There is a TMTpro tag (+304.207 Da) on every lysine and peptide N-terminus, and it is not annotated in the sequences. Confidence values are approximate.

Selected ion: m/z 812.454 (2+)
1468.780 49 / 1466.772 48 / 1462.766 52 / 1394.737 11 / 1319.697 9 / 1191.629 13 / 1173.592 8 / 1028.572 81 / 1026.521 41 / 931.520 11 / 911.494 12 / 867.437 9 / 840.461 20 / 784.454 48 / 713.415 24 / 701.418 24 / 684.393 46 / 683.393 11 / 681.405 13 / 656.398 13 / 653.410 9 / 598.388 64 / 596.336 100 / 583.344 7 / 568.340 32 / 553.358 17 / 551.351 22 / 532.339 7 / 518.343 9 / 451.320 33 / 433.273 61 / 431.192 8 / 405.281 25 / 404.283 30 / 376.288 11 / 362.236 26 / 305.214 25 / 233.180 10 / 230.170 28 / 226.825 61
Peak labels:
451.320: y1
598.388: y2
713.415: y3
784.454: y4
931.520: y5
1028.572: y6
1191.629: y7
362.236: b1
433.273: b2
596.336: b3
840.461: b5
911.494: b6
1026.521: b7
1173.592: b8
405.281: a2
568.340: a3
431.192: int(PFAD)
305.214: cleaved tag
Putative peptide: GAYPFADFK [almost certain]
PTMs: only the fixed ones | Molecular formula: C66[13C]14H116N12[15N]4O19 | Matched intensity: 56% | Backbone bonds with an ion: 8 of 8 | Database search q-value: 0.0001 | Protein: Disulfide interchange protein (Bd0789, Q6MPQ8) | Species: Bdellovibrio bacteriovorus

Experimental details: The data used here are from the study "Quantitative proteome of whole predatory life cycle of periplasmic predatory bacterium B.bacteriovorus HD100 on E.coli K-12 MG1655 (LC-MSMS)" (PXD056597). Sample: Bdellovibrio bacteriovorus HD100. Sample details: strain: HD100 and K-12 MG1655; material: cell pellet; genotype: wild type; medium: Ca/HEPES buffer. The peptides come from proteins digested with trypsin. MS instrument: Orbitrap Fusion Lumos.